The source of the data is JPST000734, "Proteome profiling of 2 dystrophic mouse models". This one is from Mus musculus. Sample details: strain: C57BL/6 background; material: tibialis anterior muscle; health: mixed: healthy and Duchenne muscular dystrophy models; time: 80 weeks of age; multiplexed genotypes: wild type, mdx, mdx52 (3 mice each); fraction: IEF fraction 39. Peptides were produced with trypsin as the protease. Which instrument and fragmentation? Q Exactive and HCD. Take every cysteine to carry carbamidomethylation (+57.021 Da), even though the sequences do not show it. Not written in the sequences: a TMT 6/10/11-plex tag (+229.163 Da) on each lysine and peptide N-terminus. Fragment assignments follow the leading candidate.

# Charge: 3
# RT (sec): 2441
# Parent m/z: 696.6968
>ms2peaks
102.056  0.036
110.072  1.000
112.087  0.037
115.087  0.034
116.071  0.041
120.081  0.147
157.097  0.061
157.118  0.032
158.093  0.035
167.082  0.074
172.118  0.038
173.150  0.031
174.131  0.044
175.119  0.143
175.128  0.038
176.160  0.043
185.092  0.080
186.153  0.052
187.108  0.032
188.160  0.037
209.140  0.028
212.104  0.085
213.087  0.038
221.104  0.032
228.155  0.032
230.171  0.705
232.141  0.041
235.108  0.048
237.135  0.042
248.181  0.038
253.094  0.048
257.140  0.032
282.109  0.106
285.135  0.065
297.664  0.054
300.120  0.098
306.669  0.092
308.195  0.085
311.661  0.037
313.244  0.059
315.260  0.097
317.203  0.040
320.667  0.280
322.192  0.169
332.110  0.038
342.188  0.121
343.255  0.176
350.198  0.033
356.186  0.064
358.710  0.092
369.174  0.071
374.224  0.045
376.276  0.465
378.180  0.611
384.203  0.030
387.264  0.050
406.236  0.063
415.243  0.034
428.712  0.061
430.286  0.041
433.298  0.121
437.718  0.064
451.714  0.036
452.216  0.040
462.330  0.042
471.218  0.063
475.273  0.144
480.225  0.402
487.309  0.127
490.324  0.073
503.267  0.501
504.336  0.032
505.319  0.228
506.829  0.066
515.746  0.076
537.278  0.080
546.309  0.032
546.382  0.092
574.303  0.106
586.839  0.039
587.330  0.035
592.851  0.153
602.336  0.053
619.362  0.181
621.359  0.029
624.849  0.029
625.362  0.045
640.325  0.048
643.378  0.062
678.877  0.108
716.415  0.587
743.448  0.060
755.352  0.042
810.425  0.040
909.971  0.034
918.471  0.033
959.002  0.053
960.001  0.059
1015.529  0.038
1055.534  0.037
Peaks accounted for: 376.276 = y1, 505.319 = y2, 619.362 = y3, 716.415 = y4, 358.710 = y4 2+, 918.471 = y6, 1015.529 = y7, 343.255 = b1, 490.324 = b2, 643.378 = b3, 322.192 = b3 2+, 415.243 = b5 2+, 537.278 = b7 2+, 487.309 = y2-H2O, 602.336 = y3-NH3, 350.198 = y4-NH3 2+, 625.362 = b3-H2O, 406.236 = b5-H2O 2+, 1055.534 = b7-H2O, 315.260 = a1, 462.330 = a2, 282.109 = int DPS-H2O, 300.120 = int DPS, 332.110 = int SED, 102.056 = imm. E, 110.072 = imm. H, 120.081 = imm. F, 230.171 = cleaved tag
Leading candidate: LFH(+15.99)VSEDPSDPNEK (very likely, 90%)
Modifications: oxidation on H3; Chemical formula: C86[13C]8H144N20[15N]2O31; Calculated monoisotopic mass: 2087.0577 Da; Intensity explained: 46%; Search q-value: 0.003